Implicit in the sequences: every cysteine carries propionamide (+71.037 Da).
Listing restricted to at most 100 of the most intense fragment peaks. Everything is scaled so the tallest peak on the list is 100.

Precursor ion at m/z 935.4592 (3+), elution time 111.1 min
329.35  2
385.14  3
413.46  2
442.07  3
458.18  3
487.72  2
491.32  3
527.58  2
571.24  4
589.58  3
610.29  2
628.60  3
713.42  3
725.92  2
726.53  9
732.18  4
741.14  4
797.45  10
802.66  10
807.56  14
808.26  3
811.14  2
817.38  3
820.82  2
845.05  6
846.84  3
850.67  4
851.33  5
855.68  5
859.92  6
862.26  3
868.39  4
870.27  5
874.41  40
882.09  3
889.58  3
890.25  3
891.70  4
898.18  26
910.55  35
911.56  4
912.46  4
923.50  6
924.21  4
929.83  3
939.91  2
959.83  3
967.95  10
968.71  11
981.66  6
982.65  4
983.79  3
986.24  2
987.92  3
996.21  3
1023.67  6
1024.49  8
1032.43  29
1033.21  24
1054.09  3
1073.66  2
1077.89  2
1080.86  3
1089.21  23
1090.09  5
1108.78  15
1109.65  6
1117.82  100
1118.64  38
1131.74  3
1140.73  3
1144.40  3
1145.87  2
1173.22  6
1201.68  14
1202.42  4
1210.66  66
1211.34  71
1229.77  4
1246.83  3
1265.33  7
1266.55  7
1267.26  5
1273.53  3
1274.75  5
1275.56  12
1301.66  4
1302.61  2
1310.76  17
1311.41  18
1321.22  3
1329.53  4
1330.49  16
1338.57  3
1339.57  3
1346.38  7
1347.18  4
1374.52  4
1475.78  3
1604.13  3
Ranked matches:
* IAAEWGLEDTDTKETYALAHELAEK - very high
Theoretical neutral mass: 2803.3552 Da | Precursor mass error: +0.2 ppm | Share of listed intensity explained: 53% | Bonds covered: 16 of 24 | Protein's organism: Eubacterium maltosivorans | Order not shown by the fragments: D9-D11, T12-Y16, H20-E21, E24-K25
Labelled peaks: 726.53 -> y6, 797.45 -> y7 +A, 910.55 -> y8 +L, 981.66 -> y9 +A, 802.66 -> y14++, 967.95 -> y17++ +DTD, 1032.43 -> y18++ +E, 1089.21 -> y19++ +L, 1117.82 -> y20++ +G, 1210.66 -> y21++ +W, 807.56 -> y21+++, 1275.56 -> y22++ +E, 1310.76 -> y23++ +A, 874.41 -> y23+++, 1346.38 -> y24++ +A, 898.18 -> y24+++, 385.14 -> b4, 1201.68 -> b11, 912.46 -> b16++, 1173.22 -> b21++, 1229.77 -> b22++ +L, 1265.33 -> b23++ +A, 1108.78 -> b20++ or y20-H2O++, 911.56 -> y8 iso1, 982.65 -> y9 iso1

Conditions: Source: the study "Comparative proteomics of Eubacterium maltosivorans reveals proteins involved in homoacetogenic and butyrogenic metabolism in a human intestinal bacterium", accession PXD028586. Species: Eubacterium maltosivorans. Cells harvested at late exponential phase; in-stage-tip preparation with DTT reduction, acrylamide alkylation, on-tip trypsin digestion on C18 membranes; nanoLC-MS/MS on an LTQ-Orbitrap XL. The sample: material: cells; time: late exponential phase. The digesting enzyme was trypsin. Dissociation method: CID. The fragment scans are low resolution (about ±0.5 m/z).